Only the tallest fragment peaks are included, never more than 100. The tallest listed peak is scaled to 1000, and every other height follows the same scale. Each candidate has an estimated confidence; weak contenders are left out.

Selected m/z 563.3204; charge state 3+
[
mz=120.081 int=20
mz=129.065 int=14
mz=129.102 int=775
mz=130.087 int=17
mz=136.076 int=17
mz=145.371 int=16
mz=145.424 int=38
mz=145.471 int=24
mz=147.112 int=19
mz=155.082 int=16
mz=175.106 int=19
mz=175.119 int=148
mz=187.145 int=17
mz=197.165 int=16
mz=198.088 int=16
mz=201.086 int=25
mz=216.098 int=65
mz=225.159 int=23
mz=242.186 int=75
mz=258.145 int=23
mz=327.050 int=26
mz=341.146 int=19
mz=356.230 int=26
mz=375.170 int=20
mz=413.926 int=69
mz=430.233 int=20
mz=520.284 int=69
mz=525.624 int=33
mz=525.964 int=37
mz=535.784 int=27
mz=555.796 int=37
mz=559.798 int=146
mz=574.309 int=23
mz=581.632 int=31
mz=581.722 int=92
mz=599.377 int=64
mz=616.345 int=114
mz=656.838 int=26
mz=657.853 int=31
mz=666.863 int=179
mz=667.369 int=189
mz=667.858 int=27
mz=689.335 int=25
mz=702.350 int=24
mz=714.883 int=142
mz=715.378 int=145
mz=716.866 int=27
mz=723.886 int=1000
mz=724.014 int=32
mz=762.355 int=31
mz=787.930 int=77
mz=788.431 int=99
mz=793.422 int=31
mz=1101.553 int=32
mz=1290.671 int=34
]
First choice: LKNTLTQTTENLRR 99%
PTMs: none | Calculated mass: 1686.9377 Da | Intensity explained: 58% | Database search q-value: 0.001 | From protein: Desmoplakin (DSP, P15924) | Species: Homo sapiens | Observed mass: 1686.939 Da
Assigned peaks: 175.12 [y1 +R], 788.43 [y6], 559.80 [y9(2+) +TQT], 616.35 [y10(2+) +L], 666.86 [y11(2+) +T], 723.89 [y12(2+) +N], 787.93 [y13(2+) +K], 525.62 [y13(3+)], 242.19 [b2 +LK], 356.23 [b3 +N], 1101.55 [y9-17], 657.85 [y11-18(2+)], 714.88 [y12-18(2+)], 715.38 [y12-17(2+)], 225.16 [b2-17], 198.09 [internal NT-18], 216.10 [internal NT], 667.37 [y11(2+) isotope]

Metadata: Derived from Homo sapiens. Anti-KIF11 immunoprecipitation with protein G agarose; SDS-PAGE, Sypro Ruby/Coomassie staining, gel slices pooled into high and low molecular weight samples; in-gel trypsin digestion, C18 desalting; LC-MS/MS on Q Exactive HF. The sample was digested using trypsin. MS/MS on Q Exactive HF, fragmentation by HCD.